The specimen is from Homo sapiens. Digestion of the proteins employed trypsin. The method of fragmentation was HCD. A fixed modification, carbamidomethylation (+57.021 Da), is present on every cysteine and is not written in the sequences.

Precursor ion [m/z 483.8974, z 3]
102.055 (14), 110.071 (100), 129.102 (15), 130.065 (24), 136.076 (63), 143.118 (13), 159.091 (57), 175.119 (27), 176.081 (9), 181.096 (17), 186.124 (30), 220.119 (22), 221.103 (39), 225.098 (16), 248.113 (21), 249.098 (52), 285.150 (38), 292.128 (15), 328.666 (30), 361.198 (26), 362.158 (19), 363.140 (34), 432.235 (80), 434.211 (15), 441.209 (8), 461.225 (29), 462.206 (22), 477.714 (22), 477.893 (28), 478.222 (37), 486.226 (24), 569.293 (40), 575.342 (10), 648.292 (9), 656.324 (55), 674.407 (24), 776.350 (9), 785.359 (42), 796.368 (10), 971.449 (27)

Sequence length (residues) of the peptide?
The peptide has 11 residues.

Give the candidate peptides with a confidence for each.
QHNVWESHAWR - 99%

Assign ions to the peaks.
110.071: H immonium | 432.235: y3 | 159.091: W immonium | 656.324: y5 | 249.098: b2-NH3 | 785.359: y6 | 569.293: y4 | 285.150: y4²⁺ | 478.222: precursor-NH3³⁺ | 363.140: b3-NH3 | 328.666: y5²⁺ | 461.225: b4-H2O | 477.893: precursor-H2O³⁺ | 175.119: y1 | 971.449: y7 | 361.198: y2 | 486.226: y7²⁺ | 477.714: y7-NH3²⁺ | 462.206: b4-NH3 | 248.113: b2-H2O | 362.158: b3-H2O | 225.098: SH internal | 102.055: E immonium | 776.350: b6-H2O | 648.292: b5-NH3 | 441.209: y10³⁺